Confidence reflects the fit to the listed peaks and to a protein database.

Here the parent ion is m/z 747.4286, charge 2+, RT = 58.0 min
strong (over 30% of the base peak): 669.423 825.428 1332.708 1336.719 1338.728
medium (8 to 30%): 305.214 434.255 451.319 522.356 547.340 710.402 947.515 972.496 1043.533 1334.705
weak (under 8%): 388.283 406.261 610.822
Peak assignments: 451.32: y1 +K(tmtpro) | 522.36: y2 +A | 669.42: y3 +F | 947.52: y5 +YD | 434.26: b1 +(tmtpro)-E | 547.34: b2 +L | 710.40: b3 +Y | 825.43: b4 +D | 972.50: b5 +F | 1043.53: b6 +A | 406.26: a1 | 305.21: cleaved tag
Best hit: (tmtpro)-ELYDFAK(tmtpro)
Est. probability: 0.99
Mods: a TMTpro tag on the N-terminus and a TMTpro tag on K7; Chemical formula: C58[13C]14H110N10[15N]4O19; Calculated mass: 1492.8423 Da; Intensity explained: 44%; Bond coverage: 6 of 6; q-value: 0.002; Protein's organism: Homo sapiens; Order taken from the database: none

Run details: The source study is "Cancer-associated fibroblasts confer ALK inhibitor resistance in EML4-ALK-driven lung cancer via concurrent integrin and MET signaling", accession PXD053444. The sample was obtained from Homo sapiens. Digestion of the proteins employed trypsin. Source instrument: Q Exactive.